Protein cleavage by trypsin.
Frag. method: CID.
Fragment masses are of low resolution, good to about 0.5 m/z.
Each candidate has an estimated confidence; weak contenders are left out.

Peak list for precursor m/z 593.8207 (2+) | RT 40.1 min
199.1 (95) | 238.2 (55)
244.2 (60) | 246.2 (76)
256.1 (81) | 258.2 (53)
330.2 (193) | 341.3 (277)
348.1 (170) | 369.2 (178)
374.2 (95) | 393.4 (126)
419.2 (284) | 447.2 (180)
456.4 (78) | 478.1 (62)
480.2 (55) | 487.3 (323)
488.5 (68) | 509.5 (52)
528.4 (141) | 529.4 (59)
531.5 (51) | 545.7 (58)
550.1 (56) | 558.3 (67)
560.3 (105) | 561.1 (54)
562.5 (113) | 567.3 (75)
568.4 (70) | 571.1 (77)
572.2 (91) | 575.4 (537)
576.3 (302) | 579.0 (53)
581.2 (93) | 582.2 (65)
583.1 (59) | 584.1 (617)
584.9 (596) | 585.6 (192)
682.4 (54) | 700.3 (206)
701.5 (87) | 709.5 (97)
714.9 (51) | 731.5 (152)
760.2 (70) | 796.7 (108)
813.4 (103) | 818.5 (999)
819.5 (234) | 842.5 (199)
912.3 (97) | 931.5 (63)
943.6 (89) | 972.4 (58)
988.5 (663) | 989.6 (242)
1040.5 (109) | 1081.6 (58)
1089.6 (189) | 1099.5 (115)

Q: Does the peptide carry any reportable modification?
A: No, none.

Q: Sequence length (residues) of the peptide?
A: 11 residues in total.

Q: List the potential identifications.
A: {"PTGISEDIVQK": "confident"}

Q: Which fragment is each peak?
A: b2 199.1 | b3-H2O 238.2 | b3 256.1 | y2-NH3 258.2 | a4 341.3 | b4 369.2 | y3 374.2 | b5 456.4 | y4 487.3 | b6-H2O 567.3 | b7-H2O 682.4 | b7 700.3 | b7 iso1 701.5 | y6 731.5 | b8 813.4 | y7 818.5 | y7 iso1 819.5 | b9 912.3 | y8 931.5 | y9 988.5 | y9 iso1 989.6 | b10 1040.5 | y10 1089.6

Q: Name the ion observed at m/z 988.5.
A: That's y9 at m/z 988.5, in other words the last 9 residues (GISEDIVQK), charge 1+.